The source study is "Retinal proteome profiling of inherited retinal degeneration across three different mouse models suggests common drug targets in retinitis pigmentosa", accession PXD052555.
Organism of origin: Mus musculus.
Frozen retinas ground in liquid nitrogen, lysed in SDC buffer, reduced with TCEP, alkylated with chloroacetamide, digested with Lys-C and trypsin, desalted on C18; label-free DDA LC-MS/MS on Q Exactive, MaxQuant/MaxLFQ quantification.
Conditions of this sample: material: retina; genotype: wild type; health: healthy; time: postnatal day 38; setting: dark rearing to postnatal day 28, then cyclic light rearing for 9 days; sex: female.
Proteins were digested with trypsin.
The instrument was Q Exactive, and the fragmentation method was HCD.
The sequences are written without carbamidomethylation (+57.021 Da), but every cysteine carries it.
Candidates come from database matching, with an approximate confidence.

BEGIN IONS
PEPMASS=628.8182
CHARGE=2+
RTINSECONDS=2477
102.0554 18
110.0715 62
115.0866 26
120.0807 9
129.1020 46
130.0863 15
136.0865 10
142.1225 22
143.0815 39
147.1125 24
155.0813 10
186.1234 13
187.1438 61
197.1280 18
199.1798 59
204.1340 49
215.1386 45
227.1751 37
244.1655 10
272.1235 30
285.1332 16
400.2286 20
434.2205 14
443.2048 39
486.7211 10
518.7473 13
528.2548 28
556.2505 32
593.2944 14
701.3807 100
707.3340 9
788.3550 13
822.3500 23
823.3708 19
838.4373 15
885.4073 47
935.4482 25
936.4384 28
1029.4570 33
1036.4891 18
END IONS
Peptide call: AAEFHPGLTEGK
Match confidence: 99%
Competing matches: none found
Molecular formula: C56H85N15O18; Theoretical neutral mass: 1255.6197 Da; Bond coverage: 8 of 11; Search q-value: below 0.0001; Neutral mass: 1255.622 Da; Stretches of unproven order: P6-L8, T9-E10
Peak assignments: 102.0554 [imm E] | 110.0715 [imm H] | 115.0866 [a2] | 120.0807 [imm F] | 129.1020 [y1-H2O] | 130.0863 [y1-NH3] | 143.0815 [b2] | 147.1125 [y1] | 186.1234 [y2-H2O] | 204.1340 [y2] | 272.1235 [b3] | 434.2205 [y4] | 528.2548 [a5] | 556.2505 [b5] | 593.2944 [y11++] | 701.3807 [y7] | 838.4373 [y8]